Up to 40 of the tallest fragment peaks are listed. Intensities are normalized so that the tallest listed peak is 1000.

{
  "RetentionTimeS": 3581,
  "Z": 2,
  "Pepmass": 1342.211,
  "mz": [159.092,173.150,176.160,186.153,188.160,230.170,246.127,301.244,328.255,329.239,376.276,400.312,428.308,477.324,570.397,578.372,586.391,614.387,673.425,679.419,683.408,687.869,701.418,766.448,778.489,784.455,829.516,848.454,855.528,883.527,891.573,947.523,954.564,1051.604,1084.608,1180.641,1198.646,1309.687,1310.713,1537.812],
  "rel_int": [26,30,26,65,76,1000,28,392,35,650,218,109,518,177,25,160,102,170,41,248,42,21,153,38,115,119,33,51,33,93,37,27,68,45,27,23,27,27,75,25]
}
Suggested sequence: [TMT6plex]-VVWSM[Oxidation]VAENLEEC[Carbamidomethyl]IVTTTK[TMT6plex], 99%
PTMs: a TMT 6/10/11-plex tag on the N-terminus, oxidation on M5, carbamidomethylation on C13 and a TMT 6/10/11-plex tag on K19 | Chemical formula: C112[13C]8H197N25[15N]2O37S2 | Bonds covered: 15 of 18 | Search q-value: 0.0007 | Organism: Mus musculus | Residues the ladder does not order: A7-L10
Marked peaks:
W immonium: 159.09
whole tag: 230.17
a1: 301.24
b1: 329.24
y1: 376.28
a2: 400.31
b2: 428.31
y2: 477.32
y3: 578.37
a3: 586.39
b3: 614.39
a4: 673.43
y4: 679.42
b4-H2O: 683.41
b4: 701.42
y5: 778.49
b5-CH4SO: 784.46
b5: 848.45
b6-CH4SO: 883.53
y6: 891.57
b6: 947.52
b7-CH4SO: 954.56
y7: 1051.60
y8: 1180.64
y9: 1309.69

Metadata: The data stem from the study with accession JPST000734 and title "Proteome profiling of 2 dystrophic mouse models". Organism: Mus musculus. Protease for the digest: trypsin. Acquired on Q Exactive with HCD.